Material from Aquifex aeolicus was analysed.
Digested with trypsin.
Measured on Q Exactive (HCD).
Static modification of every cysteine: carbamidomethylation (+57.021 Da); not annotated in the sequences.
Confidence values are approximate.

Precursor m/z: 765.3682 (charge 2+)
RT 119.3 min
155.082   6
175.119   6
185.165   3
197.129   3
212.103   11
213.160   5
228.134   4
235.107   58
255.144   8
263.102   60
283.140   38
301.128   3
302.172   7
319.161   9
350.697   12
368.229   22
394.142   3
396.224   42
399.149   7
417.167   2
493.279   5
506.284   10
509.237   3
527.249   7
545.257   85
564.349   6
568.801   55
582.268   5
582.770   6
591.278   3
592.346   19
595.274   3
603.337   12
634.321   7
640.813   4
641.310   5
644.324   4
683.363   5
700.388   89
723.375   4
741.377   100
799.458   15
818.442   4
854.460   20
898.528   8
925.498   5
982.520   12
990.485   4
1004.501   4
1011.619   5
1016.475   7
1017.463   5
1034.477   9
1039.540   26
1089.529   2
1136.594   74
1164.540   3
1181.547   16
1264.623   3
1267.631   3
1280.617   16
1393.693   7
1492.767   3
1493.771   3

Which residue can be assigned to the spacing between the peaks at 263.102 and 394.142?
The separation is 131.040, consistent with methionine (M) at residue mass 131.040.

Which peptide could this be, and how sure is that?
DFMPGGALPVPEGDK (99%)

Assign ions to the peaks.
ion	m/z
int PG	155.082
int PV	197.129
int PGG	212.103
a2	235.107
b2	263.102
int PGGA	283.140
y3	319.161
b3	394.142
int PGGAL	396.224
int PEGD	399.149
int PGGALP	493.279
y5-H2O	527.249
y5	545.257
y12++	568.801
int PVPEGD	595.274
y13++	634.321
y6	644.324
y7	741.377
y8	854.460
y9	925.498
y10	982.520
y11	1039.540
y12	1136.594
y13	1267.631
Probably mixed in: KVENFEEGTFVLVVPPPPHR, charge 3, m/z 764.41; its peaks: y1 175.119, y4 506.284, y5 603.337, y6 700.388, y7 799.458, y8 898.528, b9 1034.477, b10 1181.547, b11 1280.617, b12 1393.693, b13 1492.767